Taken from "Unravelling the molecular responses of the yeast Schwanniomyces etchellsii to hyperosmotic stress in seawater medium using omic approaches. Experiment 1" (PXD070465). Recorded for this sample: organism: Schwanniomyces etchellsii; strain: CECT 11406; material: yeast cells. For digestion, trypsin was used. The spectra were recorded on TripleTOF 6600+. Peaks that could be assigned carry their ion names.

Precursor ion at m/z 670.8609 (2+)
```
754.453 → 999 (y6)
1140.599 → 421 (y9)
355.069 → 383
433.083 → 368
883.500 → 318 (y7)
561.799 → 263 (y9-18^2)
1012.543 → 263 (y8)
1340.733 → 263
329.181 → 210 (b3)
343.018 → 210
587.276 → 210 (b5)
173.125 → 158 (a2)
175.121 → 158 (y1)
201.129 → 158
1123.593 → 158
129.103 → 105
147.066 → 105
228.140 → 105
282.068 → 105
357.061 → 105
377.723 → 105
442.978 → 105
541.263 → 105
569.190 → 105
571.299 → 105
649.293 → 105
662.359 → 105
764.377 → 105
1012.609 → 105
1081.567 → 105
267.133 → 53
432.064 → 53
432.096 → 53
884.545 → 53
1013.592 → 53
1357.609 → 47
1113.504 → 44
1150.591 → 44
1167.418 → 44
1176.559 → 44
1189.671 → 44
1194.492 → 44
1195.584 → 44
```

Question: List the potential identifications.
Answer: TVQEEPQQLIR 99%